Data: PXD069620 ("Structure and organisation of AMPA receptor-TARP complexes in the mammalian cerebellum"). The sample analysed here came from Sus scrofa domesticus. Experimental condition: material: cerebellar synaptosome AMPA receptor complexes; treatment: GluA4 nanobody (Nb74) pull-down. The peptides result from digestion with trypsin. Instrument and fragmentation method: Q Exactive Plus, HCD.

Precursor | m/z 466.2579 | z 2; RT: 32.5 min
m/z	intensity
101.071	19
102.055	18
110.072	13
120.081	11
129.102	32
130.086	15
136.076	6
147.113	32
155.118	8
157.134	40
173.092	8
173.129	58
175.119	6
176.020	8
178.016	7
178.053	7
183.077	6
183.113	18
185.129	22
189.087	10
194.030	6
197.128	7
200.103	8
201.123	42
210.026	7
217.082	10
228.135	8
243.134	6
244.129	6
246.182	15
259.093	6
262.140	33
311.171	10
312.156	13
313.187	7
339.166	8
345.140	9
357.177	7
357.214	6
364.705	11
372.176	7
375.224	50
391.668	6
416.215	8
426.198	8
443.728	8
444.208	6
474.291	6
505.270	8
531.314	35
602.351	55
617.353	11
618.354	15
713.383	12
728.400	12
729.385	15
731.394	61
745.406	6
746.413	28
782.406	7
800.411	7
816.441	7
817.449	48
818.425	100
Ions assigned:
- y1, 147.113
- y2, 262.140
- y3, 375.224
- y4, 474.291
- y5, 531.314
- y6, 602.351
- y7, 731.394
- y8, 818.425
- b2, 201.123
- y1-H2O, 129.102
- y1-NH3, 130.086
- y2-H2O, 244.129
- y3-H2O, 357.214
- y7-H2O, 713.383
- y8-H2O, 800.411
- b2-H2O, 183.113
- b3-H2O, 312.156
- a2, 173.129
- internal SE-CO, 189.087
- internal SE, 217.082
- internal AGV, 228.135
- internal SEAG, 345.140
- internal EAGV, 357.177
- Imm-E, 102.055
Best hit: LSEAGVLDK - high
PTMs: none | Error: -1.0 ppm | Intensity explained: 59% | Cleavages seen: 8 of 8 | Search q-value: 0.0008 | Neutral mass: 930.501 Da | Stretches of unproven order: none